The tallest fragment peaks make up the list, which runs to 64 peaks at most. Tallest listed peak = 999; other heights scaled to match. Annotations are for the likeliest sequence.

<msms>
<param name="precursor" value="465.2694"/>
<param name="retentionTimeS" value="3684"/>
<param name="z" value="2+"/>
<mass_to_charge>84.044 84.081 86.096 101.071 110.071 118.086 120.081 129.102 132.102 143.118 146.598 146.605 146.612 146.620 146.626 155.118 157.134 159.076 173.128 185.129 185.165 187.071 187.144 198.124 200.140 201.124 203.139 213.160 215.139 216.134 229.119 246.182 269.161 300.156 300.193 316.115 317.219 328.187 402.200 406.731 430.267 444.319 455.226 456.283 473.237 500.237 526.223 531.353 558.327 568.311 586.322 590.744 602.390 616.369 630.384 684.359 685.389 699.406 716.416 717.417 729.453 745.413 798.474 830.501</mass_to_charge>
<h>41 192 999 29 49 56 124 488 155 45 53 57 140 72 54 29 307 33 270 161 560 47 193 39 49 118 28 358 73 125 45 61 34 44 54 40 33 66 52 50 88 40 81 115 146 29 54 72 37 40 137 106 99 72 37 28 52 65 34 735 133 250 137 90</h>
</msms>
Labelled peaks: 84.04 = imm. E-H2O, 84.08 = imm. K-NH3, 86.10 = imm. L/I, 118.09 = y1+, 157.13 = a2+, 185.13 = b2+, 246.18 = y2+, 300.16 = int. DAL, 300.19 = y3-NH3+, 316.12 = int. EDA, 317.22 = y3+, 406.73 = b8++, 500.24 = b5+, 616.37 = y6+, 684.36 = b7+, 745.41 = y7+
Candidate sequences:
- ALEDALAKV (prob. 0.99)
Formula: C41H72N10O14
Monoisotopic mass: 928.5229 Da
Error: +1.4 ppm
Share of listed intensity explained: 30%
Residues whose order the peaks leave open: A1-L2, D4-A5
Probably co-isolated: VLDASKALL [z=2] - 132.10 = y1+, 213.16 = b2+, 328.19 = b3+, 444.32 = y4+, 531.35 = y5+, 602.39 = y6+, 685.39 = b7+, 717.42 = y7+, 798.47 = b8+, 830.50 = y8+

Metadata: The sample was prepared from Homo sapiens. Sample details: run type: fraction series; strain: SK-N-MC expressing HLA-A*02:01; material: cells; health: Ewing sarcoma; treatment: interferon gamma; dose: 100 IU/mL; time: 24 h; extract: HLA class I peptides (bb7.2 immunoprecipitation); fraction: 10. Proteolytic digestion was not part of the sample preparation. Data were collected with HCD fragmentation on Orbitrap Fusion.